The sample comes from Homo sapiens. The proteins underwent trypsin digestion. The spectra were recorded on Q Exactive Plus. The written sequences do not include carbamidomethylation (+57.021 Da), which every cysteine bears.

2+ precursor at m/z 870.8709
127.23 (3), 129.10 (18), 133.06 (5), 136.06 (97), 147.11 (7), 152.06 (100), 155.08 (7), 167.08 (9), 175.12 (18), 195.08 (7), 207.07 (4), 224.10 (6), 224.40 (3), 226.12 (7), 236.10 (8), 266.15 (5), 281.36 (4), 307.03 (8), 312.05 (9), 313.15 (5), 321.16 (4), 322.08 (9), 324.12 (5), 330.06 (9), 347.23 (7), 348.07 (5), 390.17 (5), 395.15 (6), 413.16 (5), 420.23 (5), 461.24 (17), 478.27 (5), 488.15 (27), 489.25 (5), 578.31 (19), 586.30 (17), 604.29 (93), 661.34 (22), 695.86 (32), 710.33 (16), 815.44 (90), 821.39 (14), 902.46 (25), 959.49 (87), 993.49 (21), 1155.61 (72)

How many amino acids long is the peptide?
Residues: 17.

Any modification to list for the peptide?
Yes; phosphorylation on S3 and phosphorylation on S5.

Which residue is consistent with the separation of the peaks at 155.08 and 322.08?
Here the gap is 167.00, a match for serine (S) with phosphorylation with its residue mass of 167.00.

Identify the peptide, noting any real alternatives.
GPS[+79.9663]PS[+79.9663]PVGSPASVAQSR (99%)

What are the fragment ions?
155.08 b2 | 175.12 y1 | 224.10 b3-H3PO4 | 313.15 int. GSPA | 321.16 b4-H3PO4 | 322.08 b3 | 461.24 y4 | 488.15 b5-H3PO4 | 578.31 y12^2 | 661.34 y14-H3PO4^2 | 710.33 y14^2 | 815.44 y8 | 902.46 y9 | 959.49 y10 | 1155.61 y12

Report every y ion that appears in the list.
y1, y4, y8, y9, y10, y12 and y14.

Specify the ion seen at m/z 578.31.
m/z 578.31 = y12^2; the last 12 residues (PVGSPASVAQSR), charge 2+.

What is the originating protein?
AT-rich interactive domain-containing protein 1A (ARID1A, O14497), residues 694 to 710.

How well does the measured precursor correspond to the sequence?
The calculated m/z comes out at 870.8713, for an error of -0.5 ppm.